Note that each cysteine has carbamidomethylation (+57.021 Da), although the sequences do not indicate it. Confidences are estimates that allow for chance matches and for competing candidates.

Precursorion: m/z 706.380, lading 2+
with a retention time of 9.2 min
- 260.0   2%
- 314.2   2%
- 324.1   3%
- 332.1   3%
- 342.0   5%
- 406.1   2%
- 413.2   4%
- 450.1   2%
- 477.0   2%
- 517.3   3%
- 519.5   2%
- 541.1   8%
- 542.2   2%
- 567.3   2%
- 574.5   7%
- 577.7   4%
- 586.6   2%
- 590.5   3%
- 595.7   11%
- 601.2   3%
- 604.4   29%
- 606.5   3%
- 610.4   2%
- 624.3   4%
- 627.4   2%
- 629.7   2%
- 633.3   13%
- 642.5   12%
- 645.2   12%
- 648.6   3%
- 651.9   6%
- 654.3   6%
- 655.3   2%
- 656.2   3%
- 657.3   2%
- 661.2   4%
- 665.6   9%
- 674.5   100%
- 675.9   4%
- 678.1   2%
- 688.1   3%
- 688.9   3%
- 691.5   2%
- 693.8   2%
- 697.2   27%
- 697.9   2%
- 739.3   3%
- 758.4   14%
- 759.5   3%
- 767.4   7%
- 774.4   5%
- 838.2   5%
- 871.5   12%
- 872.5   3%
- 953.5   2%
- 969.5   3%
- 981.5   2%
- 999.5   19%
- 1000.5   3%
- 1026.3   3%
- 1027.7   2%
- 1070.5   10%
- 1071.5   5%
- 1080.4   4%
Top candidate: M(ox)GHAGAIIAGGKGGAK (confident)
Modifications: oxidation on M1
Calculated mass: 1410.7402 Da
Explained intensity: 48%
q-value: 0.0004
Protein match: Succinate--CoA ligase [ADP/GDP-forming] subunit alpha, mitochondrial (SUCLG1, P53597)
Taxon: Homo sapiens
Precursor neutral mass: 1410.745 Da
Residues the ladder does not order: M1-G2, G5-A6, G11-K12, G13-K16
Fragment assignments: 324.1 (b3-18); 332.1 (y4); 342.0 (b3); 413.2 (b4); 517.3 (y6); 541.1 (b6); 542.2 (b6 13C); 604.4 (y14^2); 633.3 (b15^2 or y15^2); 645.2 (y8); 654.3 (b7); 655.3 (b7 13C); 697.2 (prec-18^2); 739.3 (a8); 758.4 (y9); 759.5 (y9 13C); 767.4 (b8); 838.2 (b9); 871.5 (y10); 872.5 (y10 13C); 999.5 (y12); 1000.5 (y12 13C); 1070.5 (y13); 1071.5 (y13 13C); 1080.4 (b12)

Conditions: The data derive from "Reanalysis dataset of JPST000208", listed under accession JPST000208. This one is from Homo sapiens. Digestion enzyme: trypsin. Instrument used: LTQ Orbitrap Velos. Expect fragment mass errors of up to 0.5 m/z.